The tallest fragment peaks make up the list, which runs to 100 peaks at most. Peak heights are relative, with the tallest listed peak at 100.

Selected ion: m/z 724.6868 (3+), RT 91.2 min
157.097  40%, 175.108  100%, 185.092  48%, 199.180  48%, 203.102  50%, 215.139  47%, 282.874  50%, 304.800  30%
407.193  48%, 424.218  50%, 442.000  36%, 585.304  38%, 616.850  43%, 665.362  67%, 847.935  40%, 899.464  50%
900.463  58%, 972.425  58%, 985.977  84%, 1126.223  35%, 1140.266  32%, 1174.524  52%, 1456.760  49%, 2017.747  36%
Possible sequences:
1. TTEEELRAEDVSFLQNYK [90%]
Modified residues: none
Formula: C94H146N24O35
Theoretical neutral mass: 2171.0382 Da
Share of listed intensity explained: 39%
Bond coverage: 5 of 17
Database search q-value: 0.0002
Fragment assignments: [(424.218, "y3"), (665.362, "y5"), (899.464, "y7"), (203.102, "b2"), (1174.524, "b10"), (407.193, "y3-NH3"), (185.092, "b2-H2O"), (175.108, "a2")]

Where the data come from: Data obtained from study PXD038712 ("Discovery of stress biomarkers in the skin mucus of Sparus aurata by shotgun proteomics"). Taxonomy: Sparus aurata. Sample conditions: material: skin mucus; treatment: hypoxia. The digesting enzyme was trypsin. Spectra from Q Exactive.